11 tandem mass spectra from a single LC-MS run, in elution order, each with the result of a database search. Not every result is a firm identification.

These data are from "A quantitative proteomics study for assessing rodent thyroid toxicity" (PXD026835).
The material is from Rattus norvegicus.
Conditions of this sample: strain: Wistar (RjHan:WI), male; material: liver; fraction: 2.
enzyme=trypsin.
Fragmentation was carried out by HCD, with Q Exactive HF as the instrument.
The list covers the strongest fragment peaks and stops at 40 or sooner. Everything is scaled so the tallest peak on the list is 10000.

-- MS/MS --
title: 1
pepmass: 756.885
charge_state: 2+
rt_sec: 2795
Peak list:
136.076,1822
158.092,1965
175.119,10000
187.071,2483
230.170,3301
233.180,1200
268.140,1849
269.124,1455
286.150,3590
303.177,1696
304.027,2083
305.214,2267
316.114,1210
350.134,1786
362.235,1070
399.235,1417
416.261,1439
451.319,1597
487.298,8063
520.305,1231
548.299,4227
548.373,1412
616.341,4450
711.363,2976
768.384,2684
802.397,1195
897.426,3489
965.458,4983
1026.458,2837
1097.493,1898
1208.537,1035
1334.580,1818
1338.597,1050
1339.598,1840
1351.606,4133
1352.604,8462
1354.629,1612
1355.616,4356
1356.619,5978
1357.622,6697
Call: [TMTpro]-GGEYGEEALQR (firm)
PTMs: a TMTpro tag on the N-terminus
Calculated monoisotopic mass: 1511.7541 Da
Bond coverage: 9 of 10
Order not fixed by the main ion series: G2-E3
Fragment assignments:
imm. Y: 136.076
y1-NH3+: 158.092
y1+: 175.119
GE internal: 187.071
y2-NH3+: 286.150
y2+: 303.177
cleaved tag: 305.214
GEE internal: 316.114
GEY internal: 350.134
b1+: 362.235
y3-NH3+: 399.235
y3+: 416.261
y4+: 487.298
a3+: 520.305
b3+: 548.299
y5+: 616.341
b4+: 711.363
b5+: 768.384
y7+: 802.397
b6+: 897.426

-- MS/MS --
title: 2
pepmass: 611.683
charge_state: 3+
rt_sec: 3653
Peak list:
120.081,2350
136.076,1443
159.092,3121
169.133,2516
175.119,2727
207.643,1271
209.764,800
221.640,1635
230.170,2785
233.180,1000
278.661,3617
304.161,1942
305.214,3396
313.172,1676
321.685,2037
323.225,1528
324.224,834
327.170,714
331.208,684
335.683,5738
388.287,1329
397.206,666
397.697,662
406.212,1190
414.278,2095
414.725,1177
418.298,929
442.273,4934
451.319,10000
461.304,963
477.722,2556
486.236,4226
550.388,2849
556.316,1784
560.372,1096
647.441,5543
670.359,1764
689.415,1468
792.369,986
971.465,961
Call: [TMTpro]-HNNWDLTPVK[TMTpro] via the M+1 peak (firm)
PTMs: a TMTpro tag on the N-terminus and a TMTpro tag on K10
Calculated monoisotopic mass: 1831.0238 Da
Bond coverage: 7 of 9
Order not fixed by the main ion series: W4-D5, L6-T7
Fragment assignments:
imm. W: 159.092
b1++: 221.640
b2++: 278.661
cleaved tag: 305.214
y3++: 324.224
b3-NH3++: 327.170
b3++: 335.683
a1+: 414.278
b1+: 442.273
y1+: 451.319
b5-NH3++: 477.722
b5++: 486.236
y2+: 550.388
b2+: 556.316
y3+: 647.441
b3+: 670.359
b5+: 971.465

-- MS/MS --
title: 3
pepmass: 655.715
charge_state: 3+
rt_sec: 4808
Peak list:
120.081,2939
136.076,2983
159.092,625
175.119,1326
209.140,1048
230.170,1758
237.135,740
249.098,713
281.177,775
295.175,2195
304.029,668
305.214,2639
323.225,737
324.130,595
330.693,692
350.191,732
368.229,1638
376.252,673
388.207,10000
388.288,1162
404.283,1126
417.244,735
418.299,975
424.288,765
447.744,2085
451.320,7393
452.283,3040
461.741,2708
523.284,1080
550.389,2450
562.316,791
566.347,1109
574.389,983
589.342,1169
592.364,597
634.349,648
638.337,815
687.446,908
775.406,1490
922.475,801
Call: [TMTpro]-FHADFLLEHVK[TMTpro] via the M+1 peak (firm)
PTMs: a TMTpro tag on the N-terminus and a TMTpro tag on K11
Calculated monoisotopic mass: 1963.1177 Da
Bond coverage: 8 of 10
Order not fixed by the main ion series: L6-E8
Fragment assignments:
imm. F: 120.081
HV-CO internal: 209.140
HV internal: 237.135
b2++: 295.175
cleaved tag: 305.214
HAD internal: 324.130
b3++: 330.693
b4++: 388.207
a1+: 424.288
y1+: 451.320
b1+: 452.283
b5++: 461.741
y2+: 550.389
b2+: 589.342
y3+: 687.446
b4+: 775.406
b5+: 922.475

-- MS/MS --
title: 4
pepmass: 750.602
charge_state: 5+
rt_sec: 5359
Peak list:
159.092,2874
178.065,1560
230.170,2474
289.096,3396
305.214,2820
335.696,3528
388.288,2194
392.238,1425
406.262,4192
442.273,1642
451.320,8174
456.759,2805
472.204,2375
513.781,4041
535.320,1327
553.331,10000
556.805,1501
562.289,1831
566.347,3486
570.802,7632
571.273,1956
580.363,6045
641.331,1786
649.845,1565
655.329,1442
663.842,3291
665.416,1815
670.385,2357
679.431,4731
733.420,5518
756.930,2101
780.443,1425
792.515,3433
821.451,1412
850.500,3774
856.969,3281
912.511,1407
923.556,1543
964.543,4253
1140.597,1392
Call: [TMTpro]-TFPTVNPSTGEVIC[Carbamidomethyl]QVAEGNK[TMTpro]EDVDK[TMTpro] via the M+2 peak (good)
PTMs: a TMTpro tag on the N-terminus, carbamidomethylation on C14, a TMTpro tag on K21 and a TMTpro tag on K26
Calculated monoisotopic mass: 3745.9654 Da
Bond coverage: 11 of 25
Order not fixed by the main ion series: P3-V5, P7-V16, G19-E22
Fragment assignments:
C[Carbamidomethyl]Q internal: 289.096
cleaved tag: 305.214
b1+: 406.262
y1+: 451.320
PSTGE internal: 472.204
b2-H2O+: 535.320
b2+: 553.331
y2+: 566.347
PSTGEV internal: 571.273
y3+: 665.416
b4-H2O+: 733.420
y8++: 756.930
y4+: 780.443
y9++: 821.451
b5+: 850.500
y10++: 856.969
b6+: 964.543

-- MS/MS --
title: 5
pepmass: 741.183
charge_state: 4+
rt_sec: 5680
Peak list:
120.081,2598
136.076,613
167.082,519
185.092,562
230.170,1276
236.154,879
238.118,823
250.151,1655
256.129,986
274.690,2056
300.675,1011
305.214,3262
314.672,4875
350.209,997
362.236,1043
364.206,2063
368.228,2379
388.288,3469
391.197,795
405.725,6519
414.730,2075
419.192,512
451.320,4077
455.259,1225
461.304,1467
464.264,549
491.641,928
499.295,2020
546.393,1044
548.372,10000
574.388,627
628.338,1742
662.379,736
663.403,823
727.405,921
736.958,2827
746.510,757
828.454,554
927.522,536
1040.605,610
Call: [TMTpro]-GHEVTVLK[TMTpro]PSAYFFLDPK[TMTpro] via the M+1 peak (firm)
PTMs: a TMTpro tag on the N-terminus, a TMTpro tag on K8 and a TMTpro tag on K18
Calculated monoisotopic mass: 2959.6993 Da
Bond coverage: 11 of 17
Order not fixed by the main ion series: P9-L15
Fragment assignments:
imm. F: 120.081
imm. Y: 136.076
PS-H2O internal: 167.082
PS internal: 185.092
PSA-H2O internal: 238.118
b2++: 250.151
PSA internal: 256.129
y2++: 274.690
cleaved tag: 305.214
b3++: 314.672
b1+: 362.236
b4++: 364.206
b5-H2O++: 405.725
b5++: 414.730
PSAY internal: 419.192
y1+: 451.320
b6-H2O++: 455.259
b6++: 464.264
b8+++: 491.641
b2+: 499.295
LK[TMTpro] internal: 546.393
y2+: 548.372
b3+: 628.338
y3+: 663.403
b4+: 727.405
b8++: 736.958
TVLK[TMTpro] internal: 746.510
b5+: 828.454
b6+: 927.522
b7+: 1040.605

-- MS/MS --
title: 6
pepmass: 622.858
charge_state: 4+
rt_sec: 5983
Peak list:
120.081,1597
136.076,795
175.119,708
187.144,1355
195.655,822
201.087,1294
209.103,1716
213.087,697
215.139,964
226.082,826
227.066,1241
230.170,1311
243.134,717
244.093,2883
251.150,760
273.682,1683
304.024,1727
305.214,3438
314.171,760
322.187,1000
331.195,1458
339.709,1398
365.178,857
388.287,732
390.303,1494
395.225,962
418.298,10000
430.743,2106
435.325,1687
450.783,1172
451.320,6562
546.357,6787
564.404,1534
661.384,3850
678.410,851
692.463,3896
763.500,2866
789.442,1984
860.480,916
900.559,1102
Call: [TMTpro]-LQDQAAETIEALHAAGLK[TMTpro] via the M+1 peak (firm)
PTMs: a TMTpro tag on the N-terminus and a TMTpro tag on K18
Calculated monoisotopic mass: 2486.3990 Da
Bond coverage: 10 of 17
Order not fixed by the main ion series: A6-L12, A15-G16
Fragment assignments:
TI-CO internal: 187.144
AE internal: 201.087
HA internal: 209.103
TI internal: 215.139
IE internal: 243.134
QD internal: 244.093
LH internal: 251.150
cleaved tag: 305.214
IEA internal: 314.171
ALH internal: 322.187
a1+: 390.303
b1+: 418.298
y6++: 450.783
y1+: 451.320
b2+: 546.357
y2+: 564.404
b3+: 661.384
y4+: 692.463
y5+: 763.500
b4+: 789.442
b5+: 860.480
y6+: 900.559

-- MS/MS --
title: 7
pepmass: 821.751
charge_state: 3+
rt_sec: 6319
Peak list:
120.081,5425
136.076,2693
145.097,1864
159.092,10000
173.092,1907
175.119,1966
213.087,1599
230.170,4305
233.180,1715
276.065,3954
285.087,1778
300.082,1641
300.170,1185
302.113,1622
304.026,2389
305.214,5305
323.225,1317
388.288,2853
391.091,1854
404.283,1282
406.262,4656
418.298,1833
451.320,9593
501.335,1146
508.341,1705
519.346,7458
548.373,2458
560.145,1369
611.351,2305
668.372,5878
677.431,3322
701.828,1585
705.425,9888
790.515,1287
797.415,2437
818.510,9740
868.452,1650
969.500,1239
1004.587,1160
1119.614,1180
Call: [TMTpro]-TLWLWDC[Carbamidomethyl]DVTAEGC[Carbamidomethyl]K[TMTpro] via the M+1 peak (firm)
PTMs: a TMTpro tag on the N-terminus, carbamidomethylation on C7, carbamidomethylation on C14 and a TMTpro tag on K15
Calculated monoisotopic mass: 2461.2267 Da
Bond coverage: 12 of 14
Order not fixed by the main ion series: C7-V9
Fragment assignments:
TA-CO internal: 145.097
imm. W: 159.092
TA internal: 173.092
DC[Carbamidomethyl] internal: 276.065
LW internal: 300.170
WD internal: 302.113
cleaved tag: 305.214
DC[Carbamidomethyl]D internal: 391.091
b1+: 406.262
y1+: 451.320
b2-H2O+: 501.335
b2+: 519.346
y2+: 611.351
y3+: 668.372
a3+: 677.431
b3+: 705.425
a4+: 790.515
y4+: 797.415
b4+: 818.510
y5+: 868.452
y6+: 969.500
b5+: 1004.587
b6+: 1119.614

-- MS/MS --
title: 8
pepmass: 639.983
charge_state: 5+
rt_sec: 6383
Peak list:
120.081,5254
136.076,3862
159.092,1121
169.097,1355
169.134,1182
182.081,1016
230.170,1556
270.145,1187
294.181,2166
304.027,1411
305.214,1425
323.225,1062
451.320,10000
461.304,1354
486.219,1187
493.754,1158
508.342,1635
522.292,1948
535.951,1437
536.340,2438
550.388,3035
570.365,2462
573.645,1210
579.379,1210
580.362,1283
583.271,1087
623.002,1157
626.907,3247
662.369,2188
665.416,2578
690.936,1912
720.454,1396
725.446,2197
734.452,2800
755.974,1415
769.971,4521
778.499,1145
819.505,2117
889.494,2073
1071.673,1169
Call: [TMTpro]-GVAGALRPLLQSAVPATSEPPVLDVK[TMTpro] via the M+2 peak (good)
PTMs: a TMTpro tag on the N-terminus and a TMTpro tag on K26
Calculated monoisotopic mass: 3192.8731 Da
Bond coverage: 12 of 25
Order not fixed by the main ion series: G1-V2, A3-L9, P15-E19, P20-V22
Fragment assignments:
PA internal: 169.097
PAT internal: 270.145
PPV internal: 294.181
cleaved tag: 305.214
y1+: 451.320
b2+: 461.304
PATSE internal: 486.219
PPVLD internal: 522.292
y7++: 536.340
y2+: 550.388
b9++: 570.365
PATSEP internal: 583.271
b10++: 626.907
y3+: 665.416
b11++: 690.936
b12-H2O++: 725.446
b12++: 734.452
b13++: 769.971
y4+: 778.499
b14++: 819.505
y7+: 1071.673

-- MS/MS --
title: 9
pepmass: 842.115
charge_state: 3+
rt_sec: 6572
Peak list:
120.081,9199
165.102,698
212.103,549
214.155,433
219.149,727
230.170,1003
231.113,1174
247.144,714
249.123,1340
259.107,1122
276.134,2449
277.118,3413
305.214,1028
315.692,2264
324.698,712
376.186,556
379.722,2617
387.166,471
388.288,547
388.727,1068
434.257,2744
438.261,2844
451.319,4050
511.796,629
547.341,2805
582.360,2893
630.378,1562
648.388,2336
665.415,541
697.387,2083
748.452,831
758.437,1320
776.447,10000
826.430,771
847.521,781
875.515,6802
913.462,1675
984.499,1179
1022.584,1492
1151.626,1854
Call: [TMTpro]-ELTQVFEFQLASEDMK[TMTpro] via the M+1 peak (firm)
PTMs: a TMTpro tag on the N-terminus and a TMTpro tag on K16
Calculated monoisotopic mass: 2522.3224 Da
Bond coverage: 13 of 15
Order not fixed by the main ion series: F8-L10
Fragment assignments:
imm. F: 120.081
VF-CO internal: 219.149
VF internal: 247.144
FE-CO internal: 249.123
FE-H2O internal: 259.107
FQ internal: 276.134
FE internal: 277.118
cleaved tag: 305.214
VFE internal: 376.186
b1+: 434.257
y1+: 451.319
b2+: 547.341
y2+: 582.360
b3-H2O+: 630.378
b3+: 648.388
y3+: 697.387
a4+: 748.452
b4-H2O+: 758.437
b4+: 776.447
y4+: 826.430
a5+: 847.521
b5+: 875.515
y5+: 913.462
y6+: 984.499
b6+: 1022.584
b7+: 1151.626

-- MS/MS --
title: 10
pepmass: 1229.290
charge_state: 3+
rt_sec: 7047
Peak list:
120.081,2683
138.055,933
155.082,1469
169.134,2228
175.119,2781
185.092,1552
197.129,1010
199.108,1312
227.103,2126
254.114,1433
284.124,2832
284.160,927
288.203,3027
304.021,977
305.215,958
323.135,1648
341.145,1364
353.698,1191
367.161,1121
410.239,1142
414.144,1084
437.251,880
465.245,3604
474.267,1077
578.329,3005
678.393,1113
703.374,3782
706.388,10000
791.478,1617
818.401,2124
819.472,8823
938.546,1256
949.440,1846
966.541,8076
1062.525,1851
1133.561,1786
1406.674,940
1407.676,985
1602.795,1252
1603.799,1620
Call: [TMTpro]-C[Carbamidomethyl]IQIFP[Oxidation]SSC[Carbamidomethyl]LLGPEGTPVSWALMDQTGEIR via the M+3 peak (tentative) or [TMTpro]-C[Carbamidomethyl]IQIFPSSC[Carbamidomethyl]LLGP[Oxidation]EGTPVSWALMDQTGEIR via the M+3 peak (tentative)
The fragments leave the site open.
Fragment assignments (first sequence):
imm. F: 120.081
GP internal: 155.082
PV-CO internal: 169.134
y1+: 175.119
PV internal: 197.129
TP internal: 199.108
PE internal: 227.103
GPE internal: 284.124
PVS internal: 284.160
y2+: 288.203
cleaved tag: 305.215
GPEG internal: 341.145
a1+: 437.251
b1+: 465.245
y4+: 474.267
b2+: 578.329
a3+: 678.393
y6+: 703.374
b3+: 706.388
a4+: 791.478
y7+: 818.401
b4+: 819.472
a5+: 938.546
y8+: 949.440
b5+: 966.541
y9+: 1062.525
y10+: 1133.561
y12+: 1406.674
y12+ 13C: 1407.676
y14+: 1602.795
y14+ 13C: 1603.799

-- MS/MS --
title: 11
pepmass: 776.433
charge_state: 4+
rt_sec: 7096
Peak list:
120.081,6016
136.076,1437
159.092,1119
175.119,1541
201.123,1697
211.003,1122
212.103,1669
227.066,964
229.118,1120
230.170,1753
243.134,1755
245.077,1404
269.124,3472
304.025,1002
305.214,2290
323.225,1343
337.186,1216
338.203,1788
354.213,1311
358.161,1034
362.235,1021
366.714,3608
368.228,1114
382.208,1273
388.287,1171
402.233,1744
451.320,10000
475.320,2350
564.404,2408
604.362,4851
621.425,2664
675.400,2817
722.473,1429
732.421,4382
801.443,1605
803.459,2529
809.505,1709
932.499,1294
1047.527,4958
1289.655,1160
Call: [TMTpro]-GIEAGAEDLEILPNGLTFFSTGLK[TMTpro] via the M+2 peak (good) or [TMTpro]-GIEAGAEDLEILPN[Deamidated]GLTFFSTGLK[TMTpro] via the M+1 peak (speculative)
Either deamidation, or the instrument picked a heavier isotope.
PTMs: a TMTpro tag on the N-terminus and a TMTpro tag on K24
Calculated monoisotopic mass: 3099.6989 Da
Bond coverage: 14 of 23
Order not fixed by the main ion series: L9-E10, I11-F19
Fragment assignments (first sequence):
imm. F: 120.081
DL-CO internal: 201.123
PN internal: 212.103
ED-H2O internal: 227.066
DL internal: 229.118
IE internal: 243.134
ED internal: 245.077
PNG internal: 269.124
cleaved tag: 305.214
EDL internal: 358.161
b1+: 362.235
LPNG internal: 382.208
y1+: 451.320
b2+: 475.320
y2+: 564.404
b3+: 604.362
y3+: 621.425
b4+: 675.400
y4+: 722.473
b5+: 732.421
b6+: 803.459
y5+: 809.505
b7+: 932.499
b8+: 1047.527
b10+: 1289.655